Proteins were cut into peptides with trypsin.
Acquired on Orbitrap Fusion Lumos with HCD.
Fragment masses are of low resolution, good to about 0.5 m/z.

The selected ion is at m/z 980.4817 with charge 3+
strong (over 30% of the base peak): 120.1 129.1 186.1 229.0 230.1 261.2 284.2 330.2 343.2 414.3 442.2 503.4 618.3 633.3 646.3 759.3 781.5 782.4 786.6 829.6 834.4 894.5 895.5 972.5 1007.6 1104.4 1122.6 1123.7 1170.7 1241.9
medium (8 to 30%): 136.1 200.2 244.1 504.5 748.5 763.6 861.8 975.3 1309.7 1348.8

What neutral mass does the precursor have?
Evaluating 3 × (m/z − 1.00728) gives 2938.423 Da.

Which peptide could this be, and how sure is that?
LDNVQEYQNIVDAEWDILYDKLDK, 99%

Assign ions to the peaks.
129.1 y1-H2O+; 136.1 imm. Y; 229.0 b2+; 244.1 y2-H2O+; 343.2 b3+; 442.2 b4+; 503.4 y4+; 504.5 y4+ isotope; 618.3 y5+; 781.5 y6+; 782.4 y6+ isotope; 861.8 y14++; 894.5 y7+; 972.5 b8-H2O+; 975.3 y16++; 1007.6 y8+; 1104.4 b9+; 1122.6 y9+